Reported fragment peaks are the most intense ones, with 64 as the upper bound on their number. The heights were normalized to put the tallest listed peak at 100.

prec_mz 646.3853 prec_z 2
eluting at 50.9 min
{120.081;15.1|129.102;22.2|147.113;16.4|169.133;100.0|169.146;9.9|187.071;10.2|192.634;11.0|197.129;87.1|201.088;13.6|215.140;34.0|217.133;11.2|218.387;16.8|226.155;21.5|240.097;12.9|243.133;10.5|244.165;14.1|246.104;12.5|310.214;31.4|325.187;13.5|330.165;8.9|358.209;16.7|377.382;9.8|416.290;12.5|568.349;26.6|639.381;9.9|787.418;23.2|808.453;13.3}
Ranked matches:
* PVLLTEAPINPK [99%]
PTMs: none; Chemical formula: C60H102N14O17; Precursor mass error: +1.0 ppm; Cleavages seen: 7 of 11; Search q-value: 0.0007; Cleavage: one end was not made by the enzyme
Annotated peaks:
{120.081;15.1 unassigned|129.102;22.2 y1-18|147.113;16.4 y1|169.133;100.0 a2|169.146;9.9 unassigned|187.071;10.2 unassigned|192.634;11.0 unassigned|197.129;87.1 b2|201.088;13.6 internal EA|215.140;34.0 internal LT|217.133;11.2 unassigned|218.387;16.8 unassigned|226.155;21.5 y2-18|240.097;12.9 unassigned|243.133;10.5 unassigned|244.165;14.1 y2|246.104;12.5 unassigned|310.214;31.4 b3|325.187;13.5 internal PIN|330.165;8.9 unassigned|358.209;16.7 y3|377.382;9.8 unassigned|416.290;12.5 unassigned|568.349;26.6 y5|639.381;9.9 y6|787.418;23.2 unassigned|808.453;13.3 unassigned}

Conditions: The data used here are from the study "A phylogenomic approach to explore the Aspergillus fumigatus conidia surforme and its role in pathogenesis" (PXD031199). Conditions of this sample: material: conidial surface peptides (trypsin shaving); medium: potato dextrose agar. The peptides result from digestion with trypsin. Acquisition instrument: Q Exactive HF.